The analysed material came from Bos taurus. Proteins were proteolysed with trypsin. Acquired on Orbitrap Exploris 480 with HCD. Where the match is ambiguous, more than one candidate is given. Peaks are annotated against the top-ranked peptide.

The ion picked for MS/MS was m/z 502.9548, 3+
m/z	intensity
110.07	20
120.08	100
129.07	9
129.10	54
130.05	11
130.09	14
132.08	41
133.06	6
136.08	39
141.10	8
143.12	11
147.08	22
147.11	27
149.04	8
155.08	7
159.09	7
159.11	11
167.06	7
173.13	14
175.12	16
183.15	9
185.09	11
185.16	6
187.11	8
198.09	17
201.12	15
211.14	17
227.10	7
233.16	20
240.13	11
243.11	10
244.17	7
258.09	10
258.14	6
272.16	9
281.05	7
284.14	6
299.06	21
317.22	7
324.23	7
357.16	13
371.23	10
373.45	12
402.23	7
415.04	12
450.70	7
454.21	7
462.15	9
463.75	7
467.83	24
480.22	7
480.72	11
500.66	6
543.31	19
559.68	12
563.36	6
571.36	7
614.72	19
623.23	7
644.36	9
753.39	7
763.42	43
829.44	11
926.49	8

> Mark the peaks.
147.11  y_1
317.22  y_3
159.11  y_3^2+
543.31  y_5
272.16  y_5^2+
644.36  y_6
829.44  y_8
926.49  y_9
463.75  y_9^2+
258.14  b_2
129.10  y_1-H2O
130.09  y_1-NH3
201.12  y_2-NH3
240.13  b_2-H2O
563.36  b_5-H2O

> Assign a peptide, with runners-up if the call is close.
EKPLLPGQTPEVAK - firm

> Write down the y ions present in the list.
y1, y3, y5, y6, y8 and y9.